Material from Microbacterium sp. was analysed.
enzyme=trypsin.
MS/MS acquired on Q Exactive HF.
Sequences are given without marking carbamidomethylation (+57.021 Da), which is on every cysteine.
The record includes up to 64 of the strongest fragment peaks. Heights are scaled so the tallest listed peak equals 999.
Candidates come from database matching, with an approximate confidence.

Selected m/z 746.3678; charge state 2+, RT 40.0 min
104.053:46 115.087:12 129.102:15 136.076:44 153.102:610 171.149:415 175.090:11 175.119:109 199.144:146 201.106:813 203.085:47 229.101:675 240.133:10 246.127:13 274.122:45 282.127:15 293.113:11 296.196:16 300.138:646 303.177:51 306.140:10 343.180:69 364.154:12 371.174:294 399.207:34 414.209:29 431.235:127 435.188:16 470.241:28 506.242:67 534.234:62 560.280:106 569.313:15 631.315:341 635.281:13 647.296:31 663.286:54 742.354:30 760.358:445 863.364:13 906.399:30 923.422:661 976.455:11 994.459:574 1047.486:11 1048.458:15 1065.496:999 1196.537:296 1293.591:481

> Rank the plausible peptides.
VVPMAAYEAEQQR (prob. 99%)

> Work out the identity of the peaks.
104.05 -> immonium M | 136.08 -> immonium Y | 171.15 -> a2 | 175.09 -> internal-MA-28 | 175.12 -> y1 | 199.14 -> b2 | 201.11 -> internal-PM-28 | 203.09 -> internal-MA | 229.10 -> internal-PM | 274.12 -> internal-MAA | 293.11 -> internal-YE | 296.20 -> b3 | 300.14 -> internal-PMA | 303.18 -> y2 | 371.17 -> internal-PMAA | 399.21 -> internal-VPMA | 414.21 -> y3-17 | 431.24 -> y3 | 435.19 -> internal-AAYE | 560.28 -> y4 | 569.31 -> b6 | 631.32 -> y5 | 647.30 -> y11^2+ | 742.35 -> y6-18 | 760.36 -> y6 | 906.40 -> y7-17 | 923.42 -> y7 | 976.46 -> y8-18 | 994.46 -> y8 | 1047.49 -> y9-18 | 1065.50 -> y9 | 1196.54 -> y10 | 1293.59 -> y11